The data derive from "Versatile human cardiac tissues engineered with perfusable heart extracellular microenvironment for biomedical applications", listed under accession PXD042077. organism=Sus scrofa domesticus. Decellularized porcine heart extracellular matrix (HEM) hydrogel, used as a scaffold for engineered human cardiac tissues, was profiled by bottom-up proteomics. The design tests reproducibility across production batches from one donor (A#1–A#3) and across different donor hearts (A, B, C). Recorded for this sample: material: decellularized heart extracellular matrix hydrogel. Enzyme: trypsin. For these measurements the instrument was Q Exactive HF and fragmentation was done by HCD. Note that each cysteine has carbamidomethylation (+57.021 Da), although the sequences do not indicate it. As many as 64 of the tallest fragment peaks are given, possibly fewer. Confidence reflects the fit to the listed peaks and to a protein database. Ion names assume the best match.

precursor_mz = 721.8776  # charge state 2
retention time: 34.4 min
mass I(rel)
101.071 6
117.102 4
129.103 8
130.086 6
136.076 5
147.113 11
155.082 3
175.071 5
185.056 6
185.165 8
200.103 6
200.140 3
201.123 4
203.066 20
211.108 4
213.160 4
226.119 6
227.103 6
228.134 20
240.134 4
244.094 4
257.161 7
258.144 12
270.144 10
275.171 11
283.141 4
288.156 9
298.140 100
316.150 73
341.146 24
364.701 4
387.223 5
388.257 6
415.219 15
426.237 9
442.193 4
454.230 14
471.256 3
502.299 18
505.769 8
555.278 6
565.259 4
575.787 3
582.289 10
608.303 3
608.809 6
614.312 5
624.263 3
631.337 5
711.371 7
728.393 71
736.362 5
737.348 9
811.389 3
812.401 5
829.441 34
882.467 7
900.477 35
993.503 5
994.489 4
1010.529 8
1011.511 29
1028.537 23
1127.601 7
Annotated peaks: b(3)-H2O+ 298.140, b(3)+ 316.150, y(6)+ 728.393, y(8)+ 900.477, y(7)+ 829.441, y(9)-NH3+ 1011.511, PEN internal 341.146, y(9)+ 1028.537, b(2)+ 203.066, VQ internal 228.134, y(4)+ 502.299, b(4)+ 415.219, PENI internal 454.230, y(2)-NH3+ 258.144, y(1)+ 147.113, y(2)+ 275.171, ATP internal 270.144, PENIQ internal 582.289, a(3)+ 288.156, LV-CO internal 185.165, y(9)-H2O++ 505.769, y(1)-H2O+ 129.103, y(9)-H2O+ 1010.529, y(8)-H2O+ 882.467, y(6)-NH3+ 711.371, y(2)-H2O+ 257.161, y(10)+ 1127.601, y(3)+ 388.257, y(1)-NH3+ 130.086, b(2)-H2O+ 185.056, PE internal 227.103, immonium Q 101.071, QA internal 200.103, a(2)+ 175.071, y(5)+ 631.337, b(6)+ 614.312, a(4)+ 387.223, TPEN internal 442.193, LV internal 213.160, EN internal 244.094, SL internal 201.123, y(6)++ 364.701, VQ-CO internal 200.140
Assignment: DSLVQATPENIQK [secure, 99%]
PTMs: none | Theoretical neutral mass: 1441.7413 Da | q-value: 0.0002 | Measured neutral mass: 1441.741 Da | Stretches of unproven order: D1-S2